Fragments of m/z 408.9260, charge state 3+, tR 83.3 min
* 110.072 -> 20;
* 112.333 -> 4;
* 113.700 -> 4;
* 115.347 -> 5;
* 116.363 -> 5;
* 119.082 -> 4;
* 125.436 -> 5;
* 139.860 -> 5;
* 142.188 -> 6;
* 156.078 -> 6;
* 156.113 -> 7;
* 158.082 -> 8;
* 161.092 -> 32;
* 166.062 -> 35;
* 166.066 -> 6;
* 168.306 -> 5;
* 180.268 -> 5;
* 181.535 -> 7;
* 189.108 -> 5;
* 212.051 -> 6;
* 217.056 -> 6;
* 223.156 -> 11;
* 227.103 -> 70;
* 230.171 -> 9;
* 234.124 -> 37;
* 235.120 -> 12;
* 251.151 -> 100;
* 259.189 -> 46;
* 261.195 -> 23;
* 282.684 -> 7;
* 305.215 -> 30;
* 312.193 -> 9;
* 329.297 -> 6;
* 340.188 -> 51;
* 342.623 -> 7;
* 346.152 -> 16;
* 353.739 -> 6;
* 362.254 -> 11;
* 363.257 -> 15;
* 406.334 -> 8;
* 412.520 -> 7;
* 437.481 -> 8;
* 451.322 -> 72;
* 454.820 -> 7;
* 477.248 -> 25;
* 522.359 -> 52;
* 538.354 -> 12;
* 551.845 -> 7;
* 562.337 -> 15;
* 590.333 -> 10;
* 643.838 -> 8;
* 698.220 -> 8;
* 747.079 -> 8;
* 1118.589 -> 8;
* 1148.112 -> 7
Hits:
  IHPELLAK(tmtpro) (prob. 99%)
PTMs: a TMTpro tag on K8
Chemical formula: C51[13C]7H98N12[15N]2O14
Monoisotopic mass: 1223.7562 Da
Precursor mass error: -0.1 ppm
Intensity explained: 42%
Bonds covered: 5 of 7
Order taken from the database: I1-H2, P3-E4
Peaks accounted for:
ion	m/z
imm H	110.072
a2	223.156
b2	251.151
whole tag	305.215
internal PEL	340.188
y1	451.322
b4	477.248
y2	522.359
a5	562.337
b5	590.333

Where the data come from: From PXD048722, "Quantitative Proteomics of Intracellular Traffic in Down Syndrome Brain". The sample was taken from Mus musculus. Sample details: strain: Ts65Dn x B6C3F1 offspring; material: cerebral cortex synaptic fraction; extract: Triton-insoluble synaptic fraction. Digest: trypsin. Spectra were acquired on Orbitrap Fusion.